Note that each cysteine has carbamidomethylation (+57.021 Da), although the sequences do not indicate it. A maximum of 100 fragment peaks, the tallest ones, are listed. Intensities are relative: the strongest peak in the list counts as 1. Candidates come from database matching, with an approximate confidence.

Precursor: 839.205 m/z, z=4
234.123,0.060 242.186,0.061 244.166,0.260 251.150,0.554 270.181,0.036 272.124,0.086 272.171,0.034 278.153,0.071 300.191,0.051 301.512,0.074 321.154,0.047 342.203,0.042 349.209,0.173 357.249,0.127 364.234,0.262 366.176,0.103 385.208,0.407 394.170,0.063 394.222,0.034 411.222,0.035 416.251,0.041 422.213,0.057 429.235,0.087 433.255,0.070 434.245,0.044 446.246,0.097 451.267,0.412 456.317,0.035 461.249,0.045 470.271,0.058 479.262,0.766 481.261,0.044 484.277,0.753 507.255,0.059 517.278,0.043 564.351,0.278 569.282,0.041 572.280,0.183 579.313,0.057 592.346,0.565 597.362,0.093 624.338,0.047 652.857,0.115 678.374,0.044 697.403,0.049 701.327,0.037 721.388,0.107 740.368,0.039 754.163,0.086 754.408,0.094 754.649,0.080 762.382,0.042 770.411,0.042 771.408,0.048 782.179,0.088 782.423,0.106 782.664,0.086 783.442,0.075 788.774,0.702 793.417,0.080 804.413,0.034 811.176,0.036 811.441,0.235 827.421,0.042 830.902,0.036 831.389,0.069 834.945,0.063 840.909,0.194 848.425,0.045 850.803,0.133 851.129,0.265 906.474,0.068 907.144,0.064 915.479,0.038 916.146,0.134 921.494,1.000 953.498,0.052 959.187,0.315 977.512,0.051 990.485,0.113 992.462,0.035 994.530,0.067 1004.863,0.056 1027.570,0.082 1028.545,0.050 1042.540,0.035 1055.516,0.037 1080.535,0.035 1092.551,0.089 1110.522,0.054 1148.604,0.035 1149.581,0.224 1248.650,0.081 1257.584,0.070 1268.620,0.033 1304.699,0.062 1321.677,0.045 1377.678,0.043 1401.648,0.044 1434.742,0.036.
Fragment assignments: 270.18 (int(AVV)), 272.12 (int(AEA)), 272.17 (y2), 342.20 (b3), 349.21 (y6^2+), 364.23 (int(LHL)), 366.18 (int(DLH)), 429.24 (b8-H2O^2+), 451.27 (a4), 461.25 (b4-H2O), 470.27 (y4), 479.26 (b4), 481.26 (y14^3+), 564.35 (a5), 592.35 (b5), 624.34 (y12^2+), 652.86 (y13^2+), 697.40 (y6), 721.39 (y14^2+), 754.41 (b22^3+), 782.18 (y30^4+), 782.42 (y30^4+ 13C), 788.77 (y23^3+), 804.41 (b7), 834.95 (p-NH3^4+), 850.80 (y25^3+), 921.49 (y27^3+), 959.19 (y28^3+), 977.51 (y9-NH3), 990.49 (b9), 994.53 (y9), 1004.86 (y29^3+), 1027.57 (y20^2+), 1304.70 (y13)
Suggested sequence: IDLHLPDADGPRPAVVFVHGGPVPAEARPTPR
Chance of being right: 90%
Alternative assignments: none
Modifications: none; Chemical formula: C151H237N45O42; Backbone bonds with an ion: 15 of 31

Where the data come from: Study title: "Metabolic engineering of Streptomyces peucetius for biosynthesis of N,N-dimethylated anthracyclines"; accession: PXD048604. Organism(s): Streptomyces peucetius subsp. caesius. Proteolysis: trypsin. Precursors were fragmented using HCD; instrument: Q Exactive HF.